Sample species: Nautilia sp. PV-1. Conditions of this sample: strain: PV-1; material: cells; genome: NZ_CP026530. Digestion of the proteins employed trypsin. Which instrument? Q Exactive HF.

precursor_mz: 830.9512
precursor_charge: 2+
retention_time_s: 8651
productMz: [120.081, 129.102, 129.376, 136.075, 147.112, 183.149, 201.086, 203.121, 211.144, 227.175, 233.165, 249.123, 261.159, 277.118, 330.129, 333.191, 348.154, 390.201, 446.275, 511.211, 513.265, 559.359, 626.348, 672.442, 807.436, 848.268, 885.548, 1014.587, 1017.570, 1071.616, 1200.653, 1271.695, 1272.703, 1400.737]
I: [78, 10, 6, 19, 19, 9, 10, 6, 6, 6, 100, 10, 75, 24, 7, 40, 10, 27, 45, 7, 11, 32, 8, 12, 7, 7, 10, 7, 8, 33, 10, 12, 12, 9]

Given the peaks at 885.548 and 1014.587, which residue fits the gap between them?
The gap comes to 129.039. The residue that fits is glutamate (E), residue mass 129.043.

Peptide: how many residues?
14 amino acid residues.

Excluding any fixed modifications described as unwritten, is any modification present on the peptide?
None.

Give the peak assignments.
{"147.112": "y1+", "333.191": "y2+", "446.275": "y3+", "559.359": "y4+", "672.442": "y5+", "885.548": "y7+", "1014.587": "y8+", "1071.616": "y9+", "1200.653": "y10+", "1271.695": "y11+", "1400.737": "y12+", "261.159": "b2+", "390.201": "b3+", "129.102": "y1-H2O+", "233.165": "a2+", "201.086": "internal EA", "227.175": "internal LI", "249.123": "internal FE-CO", "277.118": "internal FE", "330.129": "internal EAE", "348.154": "internal FEA", "120.081": "Imm-F", "1272.703": "y11+ isotope"}

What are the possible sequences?
LFEAEGENVLILWK
Confidence: near certain, 99%
Other possibilities: none

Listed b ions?
b2 and b3.